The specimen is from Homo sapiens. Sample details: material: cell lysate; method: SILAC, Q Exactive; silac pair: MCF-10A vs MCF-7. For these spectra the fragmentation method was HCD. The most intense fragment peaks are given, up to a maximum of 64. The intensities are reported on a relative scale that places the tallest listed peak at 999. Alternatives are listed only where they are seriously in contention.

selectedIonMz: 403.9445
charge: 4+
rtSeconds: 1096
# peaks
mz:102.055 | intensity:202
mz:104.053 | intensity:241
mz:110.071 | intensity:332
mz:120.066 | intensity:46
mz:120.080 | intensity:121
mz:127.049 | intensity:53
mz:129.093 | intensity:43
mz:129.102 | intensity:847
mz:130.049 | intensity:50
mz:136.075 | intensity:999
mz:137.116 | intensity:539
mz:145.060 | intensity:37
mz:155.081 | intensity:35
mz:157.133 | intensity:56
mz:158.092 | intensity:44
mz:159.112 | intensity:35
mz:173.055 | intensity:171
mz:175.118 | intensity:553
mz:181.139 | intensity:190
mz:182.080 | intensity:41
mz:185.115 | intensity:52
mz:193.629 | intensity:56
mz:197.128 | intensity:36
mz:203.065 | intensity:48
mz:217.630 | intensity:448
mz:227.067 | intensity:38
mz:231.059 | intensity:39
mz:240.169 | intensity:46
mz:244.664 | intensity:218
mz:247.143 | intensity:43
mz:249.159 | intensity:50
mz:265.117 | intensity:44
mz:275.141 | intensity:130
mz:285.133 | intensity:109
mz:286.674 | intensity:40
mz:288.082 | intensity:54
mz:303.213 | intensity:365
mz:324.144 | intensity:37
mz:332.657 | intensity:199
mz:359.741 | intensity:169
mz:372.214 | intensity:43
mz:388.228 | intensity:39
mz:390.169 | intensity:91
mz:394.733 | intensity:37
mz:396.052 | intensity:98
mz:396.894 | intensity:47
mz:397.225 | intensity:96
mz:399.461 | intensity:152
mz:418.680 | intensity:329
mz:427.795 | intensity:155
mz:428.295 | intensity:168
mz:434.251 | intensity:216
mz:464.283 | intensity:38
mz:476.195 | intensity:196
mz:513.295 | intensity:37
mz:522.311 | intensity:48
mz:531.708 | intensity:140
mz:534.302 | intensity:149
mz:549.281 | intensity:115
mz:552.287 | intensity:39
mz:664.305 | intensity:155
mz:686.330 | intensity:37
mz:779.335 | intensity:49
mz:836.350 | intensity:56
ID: KKIYEDGDDDMKR
Confidence: near certain
PTMs: none | Calculated monoisotopic mass: 1611.7563 Da | Precursor mass error: -4.6 ppm | Residues whose order the peaks leave open: I3-E5
Ion assignments: imm(E) 102.055; imm(M) 104.053; b2^2 129.102; imm(Y) 136.075; int. DG-CO 145.060; y1-NH3 158.092; int. DG 173.055; y1 175.118; int. DD-CO 203.065; y3^2 217.630; int. DD 231.059; b2-NH3 240.169; y4^2 275.141; int. DGD 288.082; y2 303.213; y5-NH3^2 324.144; y5^2 332.657; y6^2 390.169; y7^2 418.680; y3 434.251; y8^2 476.195; y9-H2O^2 531.708; y4 549.281; y5 664.305; y6 779.335; y7 836.350